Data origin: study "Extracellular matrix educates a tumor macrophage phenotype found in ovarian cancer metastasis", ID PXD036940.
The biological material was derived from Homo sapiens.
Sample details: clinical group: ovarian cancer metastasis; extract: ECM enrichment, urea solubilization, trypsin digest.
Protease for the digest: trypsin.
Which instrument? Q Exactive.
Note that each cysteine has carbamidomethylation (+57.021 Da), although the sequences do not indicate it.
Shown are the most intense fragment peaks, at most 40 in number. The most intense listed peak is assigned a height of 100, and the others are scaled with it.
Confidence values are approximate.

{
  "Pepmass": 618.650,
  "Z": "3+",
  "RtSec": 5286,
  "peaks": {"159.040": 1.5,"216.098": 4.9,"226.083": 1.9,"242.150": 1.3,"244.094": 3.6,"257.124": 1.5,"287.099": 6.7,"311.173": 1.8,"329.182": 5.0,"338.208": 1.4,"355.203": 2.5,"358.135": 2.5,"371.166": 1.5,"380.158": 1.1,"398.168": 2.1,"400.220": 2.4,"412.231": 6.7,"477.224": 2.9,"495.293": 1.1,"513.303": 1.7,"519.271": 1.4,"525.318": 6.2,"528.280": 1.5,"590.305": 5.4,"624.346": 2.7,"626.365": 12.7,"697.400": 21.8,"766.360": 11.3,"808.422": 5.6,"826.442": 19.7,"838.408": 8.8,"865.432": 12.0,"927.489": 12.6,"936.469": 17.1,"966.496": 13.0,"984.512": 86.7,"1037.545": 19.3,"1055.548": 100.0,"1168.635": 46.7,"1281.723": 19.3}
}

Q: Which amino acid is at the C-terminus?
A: Lysine, symbol K.

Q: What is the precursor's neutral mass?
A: Applying (m/z − 1.00728) × 3 yields 1852.928 Da.

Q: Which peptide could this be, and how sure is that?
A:
  [Carbamyl]-DQASQLLAGTEATLGHAK	highly likely, 90%

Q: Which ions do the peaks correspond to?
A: {"159.040": "b1", "216.098": "int. SQ", "242.150": "int. QL", "287.099": "b2", "311.173": "int. SQL-H2O", "329.182": "int. SQL", "358.135": "b3", "400.220": "int. ASQL", "412.231": "y4", "519.271": "y11-H2O^2", "525.318": "y5", "528.280": "y11^2", "626.365": "y6", "697.400": "y7", "826.442": "y8", "927.489": "y9", "966.496": "y10-H2O", "984.512": "y10", "1037.545": "y11-H2O", "1055.548": "y11", "1168.635": "y12", "1281.723": "y13"}

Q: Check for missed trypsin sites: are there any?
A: No missed cleavages.

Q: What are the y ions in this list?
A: y4, y5, y6, y7, y8, y9, y10, y11, y12 and y13.